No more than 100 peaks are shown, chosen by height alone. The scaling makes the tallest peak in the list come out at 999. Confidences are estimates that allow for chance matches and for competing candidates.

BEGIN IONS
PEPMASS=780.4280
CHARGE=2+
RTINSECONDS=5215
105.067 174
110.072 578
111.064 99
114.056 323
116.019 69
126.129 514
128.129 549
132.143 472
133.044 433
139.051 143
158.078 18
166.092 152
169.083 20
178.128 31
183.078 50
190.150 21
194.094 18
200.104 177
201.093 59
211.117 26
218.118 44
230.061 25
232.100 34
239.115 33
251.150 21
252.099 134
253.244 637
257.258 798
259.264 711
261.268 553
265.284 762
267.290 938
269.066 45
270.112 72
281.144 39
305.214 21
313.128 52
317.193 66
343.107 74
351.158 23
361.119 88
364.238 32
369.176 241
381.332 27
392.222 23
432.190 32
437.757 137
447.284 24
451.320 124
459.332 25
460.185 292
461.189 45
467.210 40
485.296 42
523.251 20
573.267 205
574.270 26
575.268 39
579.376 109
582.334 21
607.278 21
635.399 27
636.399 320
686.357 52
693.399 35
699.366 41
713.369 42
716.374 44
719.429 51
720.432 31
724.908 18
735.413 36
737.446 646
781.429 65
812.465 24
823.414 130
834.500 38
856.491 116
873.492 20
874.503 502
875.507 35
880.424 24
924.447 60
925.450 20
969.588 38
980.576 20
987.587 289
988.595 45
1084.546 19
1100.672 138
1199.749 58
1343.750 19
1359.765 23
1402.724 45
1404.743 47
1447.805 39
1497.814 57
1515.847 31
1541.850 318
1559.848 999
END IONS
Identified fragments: 110.072: imm(H), 114.056: b1, 126.129: reporter, 128.129: reporter, 132.143: reporter, 133.044: imm(C(cam)), 183.078: b2-H2O, 305.214: cleaved tag, 343.107: b3-H2O, 361.119: b3, 432.190: a4, 437.757: y5++, 451.320: y1, 460.185: b4, 461.189: b4 M+1, 485.296: y6-H2O++, 573.267: b5, 574.270: b5 M+1, 579.376: y2, 636.399: y3, 686.357: b6, 719.429: y4-H2O, 720.432: y4-H2O M+1, 737.446: y4, 823.414: b7, 856.491: y5-H2O, 874.503: y5, 875.507: y5 M+1, 924.447: b8, 925.450: b8 M+1, 969.588: y6-H2O, 987.587: y6, 988.595: y6 M+1, 1100.672: y7, 1199.749: y8, 1359.765: y9, 1559.848: prec
Match: (ac)-ASC(cam)VLLHTGQK(tmtpro)
Confidence: almost certain
Mods: acetylation on the N-terminus, carbamidomethylation on C3 and a TMTpro tag on K11
Monoisotopic mass: 1558.8462 Da
Precursor error: -3.0 ppm
Cleavages seen: 10 of 10
Observed mass: 1558.841 Da

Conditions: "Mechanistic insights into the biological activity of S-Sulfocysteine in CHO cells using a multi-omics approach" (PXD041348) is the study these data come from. Taxon: Cricetulus griseus. Sample details: run type: fraction series; strain: CHO-K1 GS; material: cells; extract: tryptic peptides, high pH reversed-phase fraction; fraction: fraction 3. The proteins had been digested by trypsin. Tandem mass spectra were obtained on timsTOF Pro.